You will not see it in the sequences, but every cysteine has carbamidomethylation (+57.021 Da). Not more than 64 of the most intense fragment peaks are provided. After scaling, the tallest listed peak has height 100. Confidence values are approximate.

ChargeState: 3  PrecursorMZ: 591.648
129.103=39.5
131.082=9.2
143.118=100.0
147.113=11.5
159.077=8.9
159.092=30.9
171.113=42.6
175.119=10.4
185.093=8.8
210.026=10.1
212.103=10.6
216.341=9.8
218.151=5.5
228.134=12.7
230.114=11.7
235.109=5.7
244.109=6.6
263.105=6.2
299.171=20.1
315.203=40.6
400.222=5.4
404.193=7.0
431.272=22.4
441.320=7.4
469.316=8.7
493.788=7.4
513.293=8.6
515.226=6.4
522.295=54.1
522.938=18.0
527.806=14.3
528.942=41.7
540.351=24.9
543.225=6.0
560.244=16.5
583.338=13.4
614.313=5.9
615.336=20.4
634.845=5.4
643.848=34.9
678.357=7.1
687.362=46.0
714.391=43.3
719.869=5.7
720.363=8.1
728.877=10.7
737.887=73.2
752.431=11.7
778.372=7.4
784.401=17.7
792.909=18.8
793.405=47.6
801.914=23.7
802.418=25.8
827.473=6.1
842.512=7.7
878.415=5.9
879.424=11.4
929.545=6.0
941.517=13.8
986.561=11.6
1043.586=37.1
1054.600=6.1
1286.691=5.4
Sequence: AVQTSGWGGSSSKPKPAK
ID confidence: almost certain, 99%
PTMs: none
Chemical formula: C77H125N23O25
Monoisotopic mass: 1771.9217 Da
Matched intensity: 69%
Bonds covered: 13 of 17
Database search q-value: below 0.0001
Species: Ectocarpus siliculosus
Precursor neutral mass: 1771.922 Da
Peaks accounted for: y1-H2O = 129.103, a2 = 143.118, y1 = 147.113, immonium W = 159.092, b2 = 171.113, internal QT-H2O = 212.103, y2 = 218.151, internal VQ = 228.134, internal QT = 230.114, internal GW = 244.109, b3 = 299.171, y3 = 315.203, b4 = 400.222, y10++ = 493.788, y11-H2O++ = 513.293, y11++ = 522.295, y5 = 540.351, y12++ = 615.336, y13-H2O++ = 634.845, y13++ = 643.848, y14-H2O++ = 678.357, y14++ = 687.362, y15-H2O++ = 728.877, y15++ = 737.887, y16-H2O++ = 792.909, y16-NH3++ = 793.405, y16++ = 801.914, y16++ isotope = 802.418, y8 = 842.512, y9 = 929.545, y10 = 986.561, y11 = 1043.586, y13 = 1286.691

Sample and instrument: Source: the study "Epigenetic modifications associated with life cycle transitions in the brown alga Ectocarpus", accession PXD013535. The sample derives from Ectocarpus siliculosus. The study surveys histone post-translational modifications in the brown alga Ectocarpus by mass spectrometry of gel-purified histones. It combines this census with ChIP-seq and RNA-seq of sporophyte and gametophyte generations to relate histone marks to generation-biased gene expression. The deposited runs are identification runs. Sample details: strain: Ec32; material: histones from isolated nuclei; extract: acid-extracted histones, SDS-PAGE gel band, protease digest. The protein sample was treated with trypsin for digestion. The measurements used Q Exactive HF-X as the mass spectrometer and HCD for fragmentation.